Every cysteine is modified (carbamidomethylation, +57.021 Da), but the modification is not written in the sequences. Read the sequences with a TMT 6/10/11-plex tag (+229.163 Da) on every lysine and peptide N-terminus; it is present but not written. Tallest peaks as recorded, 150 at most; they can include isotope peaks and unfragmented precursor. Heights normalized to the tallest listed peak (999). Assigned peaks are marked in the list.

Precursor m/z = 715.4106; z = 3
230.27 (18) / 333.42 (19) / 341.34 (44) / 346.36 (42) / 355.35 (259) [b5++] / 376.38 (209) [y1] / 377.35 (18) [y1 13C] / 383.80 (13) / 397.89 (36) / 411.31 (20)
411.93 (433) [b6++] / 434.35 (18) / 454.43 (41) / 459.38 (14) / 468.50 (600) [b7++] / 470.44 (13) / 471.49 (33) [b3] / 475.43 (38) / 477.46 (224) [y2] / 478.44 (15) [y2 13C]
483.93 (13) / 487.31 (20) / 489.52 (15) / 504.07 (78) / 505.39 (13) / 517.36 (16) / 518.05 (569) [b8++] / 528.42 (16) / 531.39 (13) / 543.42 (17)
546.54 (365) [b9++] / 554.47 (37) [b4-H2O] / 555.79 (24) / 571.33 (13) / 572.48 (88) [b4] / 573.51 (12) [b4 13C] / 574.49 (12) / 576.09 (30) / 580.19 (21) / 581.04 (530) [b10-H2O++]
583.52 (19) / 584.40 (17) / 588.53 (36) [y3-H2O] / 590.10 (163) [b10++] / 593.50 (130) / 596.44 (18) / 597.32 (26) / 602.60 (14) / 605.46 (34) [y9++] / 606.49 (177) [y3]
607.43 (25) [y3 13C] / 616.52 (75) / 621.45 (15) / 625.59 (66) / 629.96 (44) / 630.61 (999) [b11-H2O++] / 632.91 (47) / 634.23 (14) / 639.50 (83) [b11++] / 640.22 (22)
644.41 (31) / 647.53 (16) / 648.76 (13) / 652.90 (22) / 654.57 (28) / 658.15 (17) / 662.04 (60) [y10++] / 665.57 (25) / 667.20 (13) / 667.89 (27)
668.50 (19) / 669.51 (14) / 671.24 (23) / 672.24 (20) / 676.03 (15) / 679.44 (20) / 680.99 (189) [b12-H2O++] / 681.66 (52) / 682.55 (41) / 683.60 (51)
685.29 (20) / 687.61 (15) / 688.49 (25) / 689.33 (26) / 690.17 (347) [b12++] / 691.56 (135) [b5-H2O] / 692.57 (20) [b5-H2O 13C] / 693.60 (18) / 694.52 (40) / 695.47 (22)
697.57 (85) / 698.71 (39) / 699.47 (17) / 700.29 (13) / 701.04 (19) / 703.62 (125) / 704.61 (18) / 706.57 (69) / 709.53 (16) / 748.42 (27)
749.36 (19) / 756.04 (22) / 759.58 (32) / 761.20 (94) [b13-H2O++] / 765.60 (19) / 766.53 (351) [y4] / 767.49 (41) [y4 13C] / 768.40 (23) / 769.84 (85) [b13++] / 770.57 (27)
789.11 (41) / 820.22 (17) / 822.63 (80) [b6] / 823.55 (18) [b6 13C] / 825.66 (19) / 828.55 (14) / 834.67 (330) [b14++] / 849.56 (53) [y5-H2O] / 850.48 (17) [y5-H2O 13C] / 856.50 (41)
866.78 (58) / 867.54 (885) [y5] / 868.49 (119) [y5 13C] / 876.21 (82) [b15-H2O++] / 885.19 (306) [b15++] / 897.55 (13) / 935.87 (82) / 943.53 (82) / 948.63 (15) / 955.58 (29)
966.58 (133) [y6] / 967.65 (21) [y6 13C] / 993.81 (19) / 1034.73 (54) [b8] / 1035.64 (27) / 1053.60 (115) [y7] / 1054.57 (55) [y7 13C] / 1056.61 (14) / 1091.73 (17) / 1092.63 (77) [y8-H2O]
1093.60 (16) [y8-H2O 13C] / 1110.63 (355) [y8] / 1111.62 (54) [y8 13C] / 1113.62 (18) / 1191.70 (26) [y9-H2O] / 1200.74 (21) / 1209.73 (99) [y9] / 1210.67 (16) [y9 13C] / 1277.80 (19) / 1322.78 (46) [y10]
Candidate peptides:
1. GLATHILVGSVTCETK (99%)
Mods: only the fixed ones | Elemental formula: C88[13C]8H164N22[15N]2O28S | Calculated mass: 2143.2077 Da | Precursor error: +1.1 ppm | Explained intensity: 76% | Bond coverage: 13 of 15 | Protein: Rho family-interacting cell polarization regulator 2 (RIPOR2, Q9Y4F9) | Position in protein: 272-287 | Observed mass: 2143.210 Da | Residues whose order the peaks leave open: G1-A3

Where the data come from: Biological source: Homo sapiens. Sample details: run type: fraction series; strain: Jurkat; material: cells; health: T-cell acute lymphoblastic leukemia cell line; time: 4 hours; tmt channels: vehicle (DMSO) x3, ALV1 1 µM, ALV2 1 µM; fraction: 24. The digestion used trypsin. Run on Orbitrap Fusion Lumos, fragmented with CID. Low-resolution MS/MS; allow 0.5 m/z on fragment masses.